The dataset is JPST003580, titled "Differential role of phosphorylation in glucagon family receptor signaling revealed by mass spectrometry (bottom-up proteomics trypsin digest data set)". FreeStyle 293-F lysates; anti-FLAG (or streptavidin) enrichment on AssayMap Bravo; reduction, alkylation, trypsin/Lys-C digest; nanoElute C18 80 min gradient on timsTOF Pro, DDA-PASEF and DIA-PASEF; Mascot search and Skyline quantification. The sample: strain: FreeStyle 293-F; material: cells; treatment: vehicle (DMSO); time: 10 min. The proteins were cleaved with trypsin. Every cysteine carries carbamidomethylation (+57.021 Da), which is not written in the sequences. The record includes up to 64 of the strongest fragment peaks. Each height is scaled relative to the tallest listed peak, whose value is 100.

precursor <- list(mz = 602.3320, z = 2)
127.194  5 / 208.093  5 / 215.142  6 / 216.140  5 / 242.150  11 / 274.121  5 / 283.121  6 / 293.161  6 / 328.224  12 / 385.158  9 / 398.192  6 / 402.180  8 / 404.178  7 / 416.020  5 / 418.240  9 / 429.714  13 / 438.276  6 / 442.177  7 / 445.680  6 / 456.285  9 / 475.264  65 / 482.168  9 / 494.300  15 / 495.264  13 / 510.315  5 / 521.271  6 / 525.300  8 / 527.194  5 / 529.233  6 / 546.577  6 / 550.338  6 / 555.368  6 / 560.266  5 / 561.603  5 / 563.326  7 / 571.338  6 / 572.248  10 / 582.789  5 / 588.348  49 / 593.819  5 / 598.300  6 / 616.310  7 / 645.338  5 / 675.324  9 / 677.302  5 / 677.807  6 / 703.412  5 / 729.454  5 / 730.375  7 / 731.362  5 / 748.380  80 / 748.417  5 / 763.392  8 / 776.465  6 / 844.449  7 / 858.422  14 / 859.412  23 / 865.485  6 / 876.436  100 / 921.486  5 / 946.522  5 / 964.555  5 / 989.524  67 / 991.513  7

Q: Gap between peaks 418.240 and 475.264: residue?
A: The spacing comes out at 57.024. That corresponds to glycine (G), residue mass 57.021.

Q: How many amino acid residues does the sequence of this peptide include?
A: The peptide has 11 residues.

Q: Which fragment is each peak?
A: b2 at 215.14; internal IQ at 242.15; internal CL at 274.12; b3 at 328.22; internal IQC at 402.18; y4 at 418.24; y8-H2O²⁺ at 429.71; b4-H2O at 438.28; b4 at 456.29; y5 at 475.26; y9²⁺ at 495.26; y6 at 588.35; precursor-NH3²⁺ at 593.82; b5-H2O at 598.30; b5 at 616.31; y7-H2O at 730.38; y7 at 748.38; y8-H2O at 858.42; y8-NH3 at 859.41; y8 at 876.44; y9 at 989.52

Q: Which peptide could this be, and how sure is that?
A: TLIQCLGSVGR
P(correct): 99%